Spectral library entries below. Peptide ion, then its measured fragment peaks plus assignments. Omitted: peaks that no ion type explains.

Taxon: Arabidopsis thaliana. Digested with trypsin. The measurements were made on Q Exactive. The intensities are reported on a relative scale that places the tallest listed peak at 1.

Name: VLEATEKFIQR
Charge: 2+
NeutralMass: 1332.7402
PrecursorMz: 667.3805
496.772 (0.229) y8++;
561.298 (0.465) y9++;
563.332 (0.166) y4;
658.362 (0.108) parent-H2O++;
691.425 (0.193) y5;
820.466 (0.155) y6;
921.510 (0.498) y7;
992.564 (0.592) y8;
1121.598 (1.000) y9
$$$$
Confidence in the match: 99%

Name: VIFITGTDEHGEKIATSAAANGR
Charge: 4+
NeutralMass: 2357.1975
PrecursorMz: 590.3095
417.215 (0.048) y4;
488.265 (0.079) y5;
559.298 (0.065) y6;
629.304 (0.123) y19+++;
646.329 (0.134) y7;
691.862 (0.052) y14++;
747.375 (0.155) y8;
797.921 (0.036) b15-NH3++;
818.413 (0.235) y9;
864.418 (0.083) y17++;
892.935 (0.246) y18++;
934.447 (0.172) y19-H2O++;
943.457 (1.000) y19++;
999.991 (0.083) y20++;
1245.658 (0.084) y13
$$$$
Confidence in the match: 99%

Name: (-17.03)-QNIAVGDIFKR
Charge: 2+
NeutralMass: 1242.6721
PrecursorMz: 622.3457
410.207 (0.324) b4;
417.750 (0.081) y7++;
453.266 (0.097) y8++;
563.367 (0.185) y4;
678.395 (0.081) y5;
735.418 (1.000) y6;
834.485 (0.468) y7;
905.525 (0.304) y8
$$$$
Confidence in the match: 99%